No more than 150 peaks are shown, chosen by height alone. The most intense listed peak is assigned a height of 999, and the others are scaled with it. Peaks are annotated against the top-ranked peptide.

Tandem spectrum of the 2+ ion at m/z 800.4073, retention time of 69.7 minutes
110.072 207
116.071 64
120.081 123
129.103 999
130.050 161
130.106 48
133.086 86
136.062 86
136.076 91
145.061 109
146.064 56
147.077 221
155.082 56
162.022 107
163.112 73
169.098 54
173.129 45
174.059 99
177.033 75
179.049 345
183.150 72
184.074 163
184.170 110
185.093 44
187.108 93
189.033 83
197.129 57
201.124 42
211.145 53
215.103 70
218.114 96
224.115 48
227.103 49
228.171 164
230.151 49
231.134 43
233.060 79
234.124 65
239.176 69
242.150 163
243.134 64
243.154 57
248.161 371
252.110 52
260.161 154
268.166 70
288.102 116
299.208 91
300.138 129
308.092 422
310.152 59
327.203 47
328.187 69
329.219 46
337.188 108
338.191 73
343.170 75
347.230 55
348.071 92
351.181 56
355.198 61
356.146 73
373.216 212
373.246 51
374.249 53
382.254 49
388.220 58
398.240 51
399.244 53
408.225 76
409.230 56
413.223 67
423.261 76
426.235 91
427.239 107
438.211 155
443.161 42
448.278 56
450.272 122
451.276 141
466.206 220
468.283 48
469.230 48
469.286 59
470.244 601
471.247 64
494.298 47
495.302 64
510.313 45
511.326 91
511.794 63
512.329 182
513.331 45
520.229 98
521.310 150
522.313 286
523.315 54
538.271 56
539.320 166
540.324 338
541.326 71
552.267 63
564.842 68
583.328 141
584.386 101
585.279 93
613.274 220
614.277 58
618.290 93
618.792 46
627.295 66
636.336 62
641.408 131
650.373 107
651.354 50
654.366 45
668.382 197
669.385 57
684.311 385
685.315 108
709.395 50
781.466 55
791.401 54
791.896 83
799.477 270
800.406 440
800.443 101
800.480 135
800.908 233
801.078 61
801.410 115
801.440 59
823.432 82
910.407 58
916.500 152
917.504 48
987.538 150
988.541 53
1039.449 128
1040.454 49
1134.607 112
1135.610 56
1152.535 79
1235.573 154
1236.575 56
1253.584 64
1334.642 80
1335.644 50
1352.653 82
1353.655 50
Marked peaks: [(110.07, "immonium H"), (120.08, "immonium F"), (187.11, "a2"), (215.10, "b2"), (230.15, "y2-H2O"), (231.13, "y2-NH3"), (248.16, "y2"), (329.22, "y3-H2O"), (347.23, "y3"), (351.18, "int VNH"), (356.15, "int PEE"), (438.21, "a4"), (448.28, "y4"), (466.21, "b4"), (469.23, "int PEEL"), (520.23, "b9^2+"), (585.28, "a5"), (613.27, "b5"), (614.28, "b5 M+1"), (618.29, "b11-H2O^2+"), (618.79, "b11-H2O^2+ M+1"), (627.30, "b11^2+"), (636.34, "y11^2+"), (684.31, "b6"), (685.32, "b6 M+1"), (791.40, "parent-H2O^2+"), (791.90, "parent-NH3^2+"), (800.41, "parent^2+"), (800.91, "parent^2+ M+1"), (801.41, "parent^2+ M+2"), (910.41, "b8"), (916.50, "y8"), (917.50, "y8 M+1"), (987.54, "y9"), (988.54, "y9 M+1"), (1039.45, "b9"), (1040.45, "b9 M+1"), (1134.61, "y10"), (1135.61, "y10 M+1"), (1152.54, "b10"), (1235.57, "b11-H2O"), (1236.58, "b11-H2O M+1"), (1253.58, "b11"), (1334.64, "b12-H2O"), (1335.64, "b12-H2O M+1"), (1352.65, "b12"), (1353.66, "b12 M+1")]
Top hit: DVNHFAPEELTVKT (0.99)
Mods: none | Chemical formula: C71H110N18O24 | Error: +3.8 ppm | Intensity explained: 32% | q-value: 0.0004 | Organism: Mus musculus | Measured neutral mass: 1598.800 Da

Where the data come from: Sample source (organism): Mus musculus. Enzyme: none (no digestion step). Fragmentation was carried out by HCD.